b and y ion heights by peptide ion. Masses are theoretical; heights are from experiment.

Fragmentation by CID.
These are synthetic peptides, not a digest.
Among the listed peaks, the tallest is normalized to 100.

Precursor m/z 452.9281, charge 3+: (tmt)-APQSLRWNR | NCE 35
175.119 12 y(1)
289.162 7 y(2)
301.207 30 b(1)
316.175 3 y(4)++
372.717 4 y(5)++
398.260 5 b(2)
416.233 9 y(6)++
441.772 38 b(6)++
475.241 30 y(3)
526.319 20 b(3)
528.789 41 y(8)++
534.811 9 b(7)++
591.833 100 b(8)++
613.351 17 b(4)
631.342 1 y(4)
726.435 3 b(5)
882.536 3 b(6)

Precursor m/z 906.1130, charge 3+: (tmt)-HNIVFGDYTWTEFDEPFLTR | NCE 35
276.167 3 y(2)
389.251 6 y(3)
449.261 3 b(6)++
481.272 2 b(2)
506.774 8 b(7)++
512.759 5 y(8)++
536.319 6 y(4)
577.280 3 y(9)++
588.306 13 b(8)++
594.356 10 b(3)
627.804 6 y(10)++
633.372 69 y(5)
638.830 13 b(9)++
693.424 15 b(4)
720.843 10 y(11)++
731.869 19 b(10)++
762.414 18 y(6)
771.367 60 y(12)++
782.393 29 b(11)++
840.493 6 b(5)
846.915 64 b(12)++
852.899 10 y(13)++
877.441 50 y(7)
920.449 10 b(13)++
977.962 24 b(14)++
1012.541 8 b(7)
1024.510 47 y(8)
1042.484 100 b(15)++
1118.533 2 y(18)++
1153.552 34 y(9)
1164.544 11 b(17)++
1175.605 15 b(8)
1221.086 23 b(18)++
1254.600 19 y(10)
1271.610 19 b(19)++
1276.652 19 b(9)
1440.679 11 y(11)
1462.732 3 b(10)
1541.727 3 y(12)
1563.779 3 b(11)
1704.790 3 y(13)

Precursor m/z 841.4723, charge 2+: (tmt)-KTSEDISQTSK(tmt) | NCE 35
358.265 9 b(1)
376.276 23 y(1)
446.769 2 y(6)++
459.313 2 b(2)
463.308 22 y(2)
495.769 30 b(7)++
504.282 3 y(7)++
564.355 6 y(3)
568.803 3 y(8)++
610.322 10 b(9)++
612.319 18 y(9)++
653.838 32 b(10)++
675.387 17 b(4)
692.414 13 y(4)
779.446 36 y(5)
790.414 100 b(5)
892.530 61 y(6)
903.498 20 b(6)
990.531 8 b(7)
1007.557 26 y(7)
1118.589 20 b(8)
1136.600 4 y(8)
1219.637 8 b(9)
1223.632 20 y(9)
1306.669 4 b(10)
1324.679 8 y(10)

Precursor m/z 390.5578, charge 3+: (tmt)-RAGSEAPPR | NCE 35
175.119 24 y(1)
185.116 12 y(3)++
193.639 9 b(1)++
220.634 2 y(4)++
229.158 3 b(2)++
257.669 6 b(3)++
272.172 15 y(2)
285.156 1 y(5)++
301.185 17 b(4)++
328.672 6 y(6)++
357.182 17 y(7)++
365.706 86 b(5)++
369.224 100 y(3)
386.271 1 b(1)
401.224 97 b(6)++
440.262 73 y(4)
449.751 43 b(7)++
457.308 6 b(2)
498.277 26 b(8)++
514.330 7 b(3)
569.304 10 y(5)
601.362 1 b(4)
656.336 3 y(6)
713.358 17 y(7)
730.405 3 b(5)
784.395 6 y(8)
801.442 5 b(6)

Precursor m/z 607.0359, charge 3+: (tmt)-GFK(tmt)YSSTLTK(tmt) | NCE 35
287.192 7 b(1)
376.276 39 y(1)
396.263 29 b(3)++
433.263 4 y(6)++
434.260 11 b(2)
477.323 100 y(2)
521.310 71 b(5)++
564.826 46 b(6)++
590.407 50 y(3)
615.350 57 b(7)++
671.892 82 b(8)++
691.455 39 y(4)
693.424 25 y(8)++
722.416 43 b(9)++
766.958 21 y(9)++
778.487 36 y(5)
791.518 4 b(3)
865.519 25 y(6)
1028.583 14 y(7)
1229.693 4 b(7)
1342.777 4 b(8)

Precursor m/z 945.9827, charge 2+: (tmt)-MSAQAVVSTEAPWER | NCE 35
361.211 13 b(1)
448.243 16 b(2)
490.241 2 y(3)
519.280 17 b(3)
587.294 33 y(4)
647.338 47 b(4)
658.331 100 y(5)
718.376 60 b(5)
787.373 10 y(6)
817.444 77 b(6)
888.421 21 y(7)
916.512 63 b(7)
975.453 62 y(8)
1003.544 17 b(8)
1074.521 67 y(9)
1104.592 5 b(9)
1173.590 41 y(10)
1233.635 58 b(10)
1244.627 41 y(11)
1304.672 46 b(11)
1372.686 23 y(12)
1443.723 18 y(13)
1530.755 35 y(14)
1587.804 2 b(13)
1716.846 12 b(14)

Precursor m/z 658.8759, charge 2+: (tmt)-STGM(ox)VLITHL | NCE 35
269.161 43 y(2)
317.202 2 b(1)
370.208 53 y(3)
418.250 14 b(2)
475.271 4 b(3)
483.293 17 y(4)
593.329 89 b(9)++
596.377 6 y(5)
622.307 10 b(4)
695.445 4 y(6)
721.375 27 b(5)
834.459 41 b(6)
947.543 100 b(7)
1000.550 1 y(9)
1048.591 73 b(8)

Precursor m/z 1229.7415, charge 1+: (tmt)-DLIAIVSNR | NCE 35
345.197 1 b(1)
458.281 7 b(2)
475.262 1 y(4)
571.365 13 b(3)
588.346 1 y(5)
642.402 26 b(4)
659.383 2 y(6)
755.486 28 b(5)
772.468 2 y(7)
854.555 21 b(6)
885.552 100 y(8)
941.587 7 b(7)
1055.630 9 b(8)